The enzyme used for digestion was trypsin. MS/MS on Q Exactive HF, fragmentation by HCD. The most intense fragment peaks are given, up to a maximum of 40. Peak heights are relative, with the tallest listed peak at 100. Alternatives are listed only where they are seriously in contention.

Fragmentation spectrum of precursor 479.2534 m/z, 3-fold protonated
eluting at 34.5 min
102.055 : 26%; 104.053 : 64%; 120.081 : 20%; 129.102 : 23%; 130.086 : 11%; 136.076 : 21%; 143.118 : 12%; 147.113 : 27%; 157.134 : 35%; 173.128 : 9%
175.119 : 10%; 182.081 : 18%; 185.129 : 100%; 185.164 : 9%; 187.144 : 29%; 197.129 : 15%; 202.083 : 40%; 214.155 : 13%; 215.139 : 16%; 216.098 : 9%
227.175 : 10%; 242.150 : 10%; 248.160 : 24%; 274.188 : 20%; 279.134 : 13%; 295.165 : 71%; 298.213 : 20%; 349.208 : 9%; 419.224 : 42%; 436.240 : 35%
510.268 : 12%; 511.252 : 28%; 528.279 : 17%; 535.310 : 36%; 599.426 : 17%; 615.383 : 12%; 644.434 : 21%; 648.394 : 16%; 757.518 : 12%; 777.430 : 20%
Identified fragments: 147.113 -> y1, 248.160 -> y2, 349.208 -> y3, 436.240 -> y4, 535.310 -> y5, 648.394 -> y6, 777.430 -> y7, 242.150 -> b2, 528.279 -> b5, 129.102 -> y1-H2O, 130.086 -> y1-NH3, 510.268 -> b5-H2O, 511.252 -> b5-NH3, 214.155 -> a2, 102.055 -> imm. E, 104.053 -> imm. M
Candidates, best first:
  QITNAMEIVSTTK - firm, 99%
PTMs: none; Chemical formula: C60H106N16O22S; Theoretical neutral mass: 1434.7388 Da; Precursor mass error: -0.3 ppm; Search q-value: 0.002; Order not shown by the fragments: Q1-I2, T3-A5